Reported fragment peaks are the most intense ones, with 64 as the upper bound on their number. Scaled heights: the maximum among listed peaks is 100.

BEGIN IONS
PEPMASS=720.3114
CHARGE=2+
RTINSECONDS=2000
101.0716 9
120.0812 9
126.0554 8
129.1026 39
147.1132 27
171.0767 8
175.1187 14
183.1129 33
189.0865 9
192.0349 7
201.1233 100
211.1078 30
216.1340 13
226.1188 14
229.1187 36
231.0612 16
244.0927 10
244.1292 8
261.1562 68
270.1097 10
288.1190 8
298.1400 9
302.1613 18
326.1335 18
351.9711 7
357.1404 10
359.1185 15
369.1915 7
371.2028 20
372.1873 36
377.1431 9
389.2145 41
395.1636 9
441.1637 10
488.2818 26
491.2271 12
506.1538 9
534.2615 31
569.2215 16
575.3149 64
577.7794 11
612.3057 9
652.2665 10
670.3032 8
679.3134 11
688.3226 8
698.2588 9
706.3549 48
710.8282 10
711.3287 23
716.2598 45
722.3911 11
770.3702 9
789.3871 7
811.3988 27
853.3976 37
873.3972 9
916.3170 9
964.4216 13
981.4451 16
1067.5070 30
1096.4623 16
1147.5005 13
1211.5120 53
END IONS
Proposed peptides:
1) EVDDQM(ox)MSVQNK | 98%
PTMs: oxidation on M6
Bond coverage: 10 of 11
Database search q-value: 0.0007
Taxon: Pristionchus pacificus
Neutral mass: 1438.608 Da
Stretches of unproven order: E1-V2
Ion assignments: 101.0716 imm(Q), 129.1026 y1-H2O, 147.1132 y1, 201.1233 a2, 211.1078 b2-H2O, 229.1187 b2, 231.0612 int. DD, 244.0927 int. DQ, 244.1292 y2-NH3, 261.1562 y2, 326.1335 b3-H2O, 359.1185 int. DDQ, 371.2028 y3-H2O, 372.1873 y3-NH3, 389.2145 y3, 441.1637 b4-H2O, 488.2818 y4, 491.2271 y8²⁺, 506.1538 int. DDQM(ox), 569.2215 b5-H2O, 575.3149 y5, 706.3549 y6, 716.2598 b6-H2O, 789.3871 y7-CH4SO, 853.3976 y7, 964.4216 y8-NH3, 981.4451 y8, 1096.4623 y9, 1147.5005 y10-CH4SO, 1211.5120 y10

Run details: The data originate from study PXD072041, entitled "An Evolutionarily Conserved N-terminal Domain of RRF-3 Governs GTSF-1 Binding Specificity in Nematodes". Species in the dataset: Caenorhabditis briggsae and Pristionchus pacificus. Recorded for this sample: material: whole animals (gravid adults); genotype: wild type; treatment: IgG control (rabbit IgG); time: adult; extract: immunoprecipitation. Digestion of the proteins employed trypsin. Mass spectrometer: Q Exactive Plus. Fragmentation method: HCD.